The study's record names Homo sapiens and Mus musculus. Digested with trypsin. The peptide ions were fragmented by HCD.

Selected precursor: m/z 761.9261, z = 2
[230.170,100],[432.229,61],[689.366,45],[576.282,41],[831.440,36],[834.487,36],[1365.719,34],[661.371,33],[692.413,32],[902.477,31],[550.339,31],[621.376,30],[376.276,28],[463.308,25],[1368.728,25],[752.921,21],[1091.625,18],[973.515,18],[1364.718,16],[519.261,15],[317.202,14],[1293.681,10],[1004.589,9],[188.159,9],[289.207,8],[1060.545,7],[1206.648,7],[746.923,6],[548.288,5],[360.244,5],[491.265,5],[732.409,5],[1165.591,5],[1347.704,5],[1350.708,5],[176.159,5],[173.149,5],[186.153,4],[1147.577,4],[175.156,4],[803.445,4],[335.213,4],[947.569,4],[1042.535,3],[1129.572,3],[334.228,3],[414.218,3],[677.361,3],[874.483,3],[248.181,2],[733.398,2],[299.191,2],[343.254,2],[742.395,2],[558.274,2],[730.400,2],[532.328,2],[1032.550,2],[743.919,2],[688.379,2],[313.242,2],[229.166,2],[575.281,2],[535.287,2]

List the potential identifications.
[TMT6plex]-SDSGIAAAASSK[TMT6plex]
Confidence: 99%
Close rivals: none

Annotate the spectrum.
230.170 = intact tag, 289.207 = a1, 317.202 = b1, 376.276 = y1, 414.218 = b2-H2O, 432.229 = b2, 463.308 = y2, 491.265 = a3, 519.261 = b3, 532.328 = y3-H2O, 548.288 = a4, 550.339 = y3, 558.274 = b4-H2O, 576.282 = b4, 621.376 = y4, 661.371 = a5, 689.366 = b5, 692.413 = y5, 742.395 = b6-H2O, 752.921 = precursor-H2O^2, 803.445 = a7, 831.440 = b7, 834.487 = y7, 874.483 = a8, 902.477 = b8, 947.569 = y8, 973.515 = b9, 1004.589 = y9, 1032.550 = a10, 1042.535 = b10-H2O, 1060.545 = b10, 1091.625 = y10, 1129.572 = b11-H2O, 1147.577 = b11, 1206.648 = y11

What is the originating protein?
Zinc finger protein 532 (Znf532, Q6NXK2, Mus musculus), residues 248 to 259; it is shared, with other genes numbering 1.

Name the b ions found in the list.
b1, b2, b3, b4, b5, b7, b8, b9, b10 and b11.

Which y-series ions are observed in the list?
y1, y2, y3, y4, y5, y7, y8, y9, y10 and y11.

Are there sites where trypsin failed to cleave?
Zero missed sites.